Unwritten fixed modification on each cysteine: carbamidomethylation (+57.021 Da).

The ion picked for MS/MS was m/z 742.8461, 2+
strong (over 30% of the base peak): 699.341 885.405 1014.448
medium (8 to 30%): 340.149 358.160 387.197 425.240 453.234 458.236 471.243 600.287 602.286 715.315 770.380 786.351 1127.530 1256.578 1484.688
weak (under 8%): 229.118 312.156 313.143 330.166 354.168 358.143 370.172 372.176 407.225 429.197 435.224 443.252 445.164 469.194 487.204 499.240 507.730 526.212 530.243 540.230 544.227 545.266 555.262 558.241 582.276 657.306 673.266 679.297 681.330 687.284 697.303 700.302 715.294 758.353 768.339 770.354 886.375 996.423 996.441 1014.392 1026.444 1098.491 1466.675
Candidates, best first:
1. EVEIEDAPGSAPDR (0.99)
PTMs: none
Calculated monoisotopic mass: 1483.6791 Da
Precursor error: -1.0 ppm
Explained intensity: 87%
Bonds covered: 10 of 13
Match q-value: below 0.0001
Protein match: Outer membrane protein assembly factor BamA (bamA, A0A0H3C9L0)
Position in protein: 413-426
Assignments: 229.118: b2, 330.166: a3, 340.149: b3-H2O, 354.168: int(EIE-H2O), 358.160: b3, 370.172: y3-NH3, 372.176: int(EIE), 387.197: y3, 429.197: int(IEDA), 443.252: a4, 453.234: b4-H2O, 458.236: y4, 471.243: b4, 487.204: int(EIED), 507.730: y10²⁺, 545.266: y5, 555.262: y11-H2O²⁺, 582.276: b5-H2O, 600.287: b5, 602.286: y6, 681.330: y7-H2O, 697.303: b6-H2O, 699.341: y7, 715.315: b6, 758.353: a7, 768.339: b7-H2O, 770.380: y8, 786.351: b7, 885.405: y9, 996.441: y10-H2O, 1014.448: y10, 1098.491: b11, 1127.530: y11, 1256.578: y12, 1484.688: prec

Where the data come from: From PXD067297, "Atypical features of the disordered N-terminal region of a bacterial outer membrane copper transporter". Biological source: Caulobacter vibrioides NA1000. Experimental condition: strain: NA1000; medium: PYE. The proteins had been digested by trypsin. MS used: timsTOF Pro.